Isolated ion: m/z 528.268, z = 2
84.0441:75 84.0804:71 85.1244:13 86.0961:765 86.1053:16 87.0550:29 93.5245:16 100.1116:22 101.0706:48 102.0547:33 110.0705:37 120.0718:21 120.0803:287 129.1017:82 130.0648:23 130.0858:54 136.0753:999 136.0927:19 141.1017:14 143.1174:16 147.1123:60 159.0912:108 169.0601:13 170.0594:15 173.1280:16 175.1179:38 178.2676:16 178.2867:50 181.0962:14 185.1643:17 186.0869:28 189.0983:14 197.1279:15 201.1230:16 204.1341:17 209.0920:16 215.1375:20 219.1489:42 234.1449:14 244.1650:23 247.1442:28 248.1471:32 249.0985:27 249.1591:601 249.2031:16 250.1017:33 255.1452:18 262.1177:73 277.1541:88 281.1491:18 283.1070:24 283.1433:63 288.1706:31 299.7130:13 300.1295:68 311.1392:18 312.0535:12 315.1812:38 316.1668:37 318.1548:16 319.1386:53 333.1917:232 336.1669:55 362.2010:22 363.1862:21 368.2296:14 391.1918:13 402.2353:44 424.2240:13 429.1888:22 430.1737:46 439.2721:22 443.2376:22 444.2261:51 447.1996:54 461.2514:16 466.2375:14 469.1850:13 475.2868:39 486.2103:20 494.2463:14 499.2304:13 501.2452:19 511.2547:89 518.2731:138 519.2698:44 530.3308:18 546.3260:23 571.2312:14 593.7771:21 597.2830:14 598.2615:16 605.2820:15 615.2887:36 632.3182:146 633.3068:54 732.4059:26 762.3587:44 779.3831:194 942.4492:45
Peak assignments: 147.1123 [y1] | 333.1917 [y2] | 461.2514 [y3] | 518.2731 [y4] | 632.3182 [y5] | 779.3831 [y6] | 942.4492 [y7] | 277.1541 [b2] | 424.2240 [b3] | 129.1017 [y1-H2O] | 130.0858 [y1-NH3] | 315.1812 [y2-H2O] | 316.1668 [y2-NH3] | 443.2376 [y3-H2O] | 444.2261 [y3-NH3] | 501.2452 [y4-NH3] | 615.2887 [y5-NH3] | 762.3587 [y6-NH3] | 249.1591 [a2] | 519.2698 [precursor-H2O^2] | 186.0869 [internal-GQ] | 262.1177 [internal-FN] | 283.1433 [internal-YF-CO] | 300.1295 [internal-NGQ] | 311.1392 [internal-YF] | 319.1386 [internal-FNG] | 447.1996 [internal-FNGQ] | 486.2103 [internal-NGQW] | 84.0441 [imm. Q-NH3] | 84.0804 [imm. K-NH3] | 86.0961 [imm. L/I] | 87.0550 [imm. N] | 101.0706 [imm. Q] | 120.0803 [imm. F] | 136.0753 [imm. Y] | 159.0912 [imm. W]
Likeliest peptide: LYFNGQWK (0.99)
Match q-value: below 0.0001; Source protein: Plasminogen activator inhibitor 1 (SERPINE1, P05121); Position in protein: 192-199; Precursor neutral mass: 1054.521 Da; Residues the ladder does not order: none

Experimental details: Taxon: Homo sapiens. The sample: material: conditioned medium; strain: follower subpopulation. Cleaved with trypsin. The measurements used Thermo Orbitrap Fusion Lumos Tribrid as the mass spectrometer and HCD for fragmentation.